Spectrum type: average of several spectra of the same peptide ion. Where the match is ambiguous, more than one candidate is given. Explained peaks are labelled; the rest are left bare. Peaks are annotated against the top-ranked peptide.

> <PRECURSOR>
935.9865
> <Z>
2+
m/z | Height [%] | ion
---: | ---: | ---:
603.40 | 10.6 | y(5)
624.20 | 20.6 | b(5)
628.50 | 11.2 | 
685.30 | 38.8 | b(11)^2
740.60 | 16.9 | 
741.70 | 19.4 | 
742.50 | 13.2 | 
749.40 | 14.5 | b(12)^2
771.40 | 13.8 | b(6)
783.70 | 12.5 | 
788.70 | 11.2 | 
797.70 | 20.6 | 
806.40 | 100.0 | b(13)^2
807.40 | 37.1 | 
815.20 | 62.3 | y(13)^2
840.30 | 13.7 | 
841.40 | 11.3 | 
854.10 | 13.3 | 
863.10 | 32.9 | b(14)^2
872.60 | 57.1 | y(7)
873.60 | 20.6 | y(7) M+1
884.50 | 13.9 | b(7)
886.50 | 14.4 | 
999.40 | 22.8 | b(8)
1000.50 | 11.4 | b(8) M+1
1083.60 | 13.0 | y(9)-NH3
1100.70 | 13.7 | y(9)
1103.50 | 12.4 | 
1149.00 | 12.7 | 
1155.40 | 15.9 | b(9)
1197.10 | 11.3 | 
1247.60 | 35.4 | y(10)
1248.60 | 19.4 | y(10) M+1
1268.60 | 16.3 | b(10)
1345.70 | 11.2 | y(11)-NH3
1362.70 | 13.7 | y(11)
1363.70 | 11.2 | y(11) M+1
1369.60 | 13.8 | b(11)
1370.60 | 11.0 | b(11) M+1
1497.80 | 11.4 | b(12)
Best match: IEHEDFLDRITQNIK - very strong
Mods: none; Theoretical neutral mass: 1869.9585 Da

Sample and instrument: Taxonomy: Schizosaccharomyces pombe. Acquired with CID fragmentation. Fragments were measured at unit resolution, so match them within 0.5 m/z.